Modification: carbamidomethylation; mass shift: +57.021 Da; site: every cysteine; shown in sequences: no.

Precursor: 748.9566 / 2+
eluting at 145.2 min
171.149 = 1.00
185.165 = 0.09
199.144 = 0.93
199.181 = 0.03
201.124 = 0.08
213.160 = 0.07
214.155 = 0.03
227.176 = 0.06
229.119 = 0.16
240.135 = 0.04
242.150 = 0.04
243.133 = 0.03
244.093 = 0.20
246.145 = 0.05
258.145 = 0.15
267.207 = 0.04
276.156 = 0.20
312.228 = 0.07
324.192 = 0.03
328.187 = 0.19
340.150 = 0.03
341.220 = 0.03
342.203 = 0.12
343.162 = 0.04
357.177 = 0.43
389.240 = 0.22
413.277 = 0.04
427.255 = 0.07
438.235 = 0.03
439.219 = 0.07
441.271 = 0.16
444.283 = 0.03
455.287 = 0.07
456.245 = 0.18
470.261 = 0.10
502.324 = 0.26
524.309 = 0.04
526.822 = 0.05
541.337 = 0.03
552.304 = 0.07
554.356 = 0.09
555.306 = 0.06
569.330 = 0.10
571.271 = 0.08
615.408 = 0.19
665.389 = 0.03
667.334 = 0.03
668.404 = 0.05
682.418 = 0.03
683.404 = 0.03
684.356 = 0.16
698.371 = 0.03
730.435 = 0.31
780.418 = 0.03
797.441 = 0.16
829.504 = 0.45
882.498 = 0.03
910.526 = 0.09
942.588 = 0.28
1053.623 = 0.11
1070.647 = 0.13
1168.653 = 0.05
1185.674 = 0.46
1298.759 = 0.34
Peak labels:
ion	m/z
a2	171.149
b2	199.144
y10	1185.674
y7	829.504
int. IDQ	357.177
y11	1298.759
y6	730.435
y8	942.588
y4	502.324
y3	389.240
int. DQ	244.093
y2	276.156
y5	615.408
int. VID	328.187
int. VIDQ	456.245
int. ID	229.119
int. LVDI	441.271
y2-H2O	258.145
y9	1070.647
int. DIL	342.203
y9-NH3	1053.623
int. IDQL	470.261
int. VI-CO	185.165
int. ID-CO	201.124
b3	312.228
int. DILI	455.287
int. VI	213.160
b4	427.255
int. IL	227.176
b6	668.404
y9-H2O(2+)	526.822
y10-NH3	1168.653
int. QL	242.150
int. IL-CO	199.181
b8	882.498
int. QLV	341.220
int. QL-CO	214.155
int. IE	243.133
Call: VVIDQLVDILIEK (very strong, 99%)
Formula: C69H121N15O21
Intensity explained: 84%
Backbone bonds with an ion: 10 of 12
Measured neutral mass: 1495.899 Da
Order not fixed by the main ion series: E12-K13

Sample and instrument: Cleavage enzyme: trypsin. Instrument used: Q Exactive.